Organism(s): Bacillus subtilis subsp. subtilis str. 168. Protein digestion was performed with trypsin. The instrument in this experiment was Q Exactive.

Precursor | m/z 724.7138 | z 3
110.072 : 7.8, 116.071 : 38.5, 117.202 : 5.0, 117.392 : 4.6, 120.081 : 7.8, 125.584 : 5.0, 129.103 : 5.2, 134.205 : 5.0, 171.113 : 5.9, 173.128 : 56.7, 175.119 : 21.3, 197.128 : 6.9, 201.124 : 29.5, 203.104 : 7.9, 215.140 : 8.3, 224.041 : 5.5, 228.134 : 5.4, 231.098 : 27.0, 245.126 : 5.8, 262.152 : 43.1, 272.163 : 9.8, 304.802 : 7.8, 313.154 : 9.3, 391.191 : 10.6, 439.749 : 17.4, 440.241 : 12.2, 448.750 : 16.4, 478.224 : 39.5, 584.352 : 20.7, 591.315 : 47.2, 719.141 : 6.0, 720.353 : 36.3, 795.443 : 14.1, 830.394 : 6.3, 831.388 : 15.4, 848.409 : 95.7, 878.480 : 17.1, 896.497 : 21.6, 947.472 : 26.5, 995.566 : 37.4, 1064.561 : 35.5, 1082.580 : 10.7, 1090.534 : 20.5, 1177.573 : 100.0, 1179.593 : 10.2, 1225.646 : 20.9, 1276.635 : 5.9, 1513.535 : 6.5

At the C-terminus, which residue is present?
Arginine [R].

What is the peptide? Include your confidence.
SLLRNPNTVSE[Methyl]VQELSESR
Certainty: 0.90

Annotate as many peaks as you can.
1177.573 = y10 | 848.409 = y7 | 173.128 = a2 | 591.315 = y5 | 262.152 = y2 | 478.224 = y4 | 995.566 = b9 | 720.353 = y6 | 201.124 = b2 | 231.098 = int SE[Methyl] | 947.472 = y8 | 896.497 = b8 | 175.119 = y1 | 1225.646 = b11 | 584.352 = b5 | 1090.534 = y9 | 439.749 = b8-H2O²⁺ | 878.480 = b8-H2O | 448.750 = b8²⁺ | 831.388 = y7-NH3 | 795.443 = b7 | 440.241 = b8-NH3²⁺ | 1082.580 = b10 | 391.191 = y3 | 203.104 = int SE[Methyl]-CO | 830.394 = y7-H2O | 1276.635 = y11 | 245.126 = y2-NH3 | 228.134 = int VQ

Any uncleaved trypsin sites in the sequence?
1, namely after R4.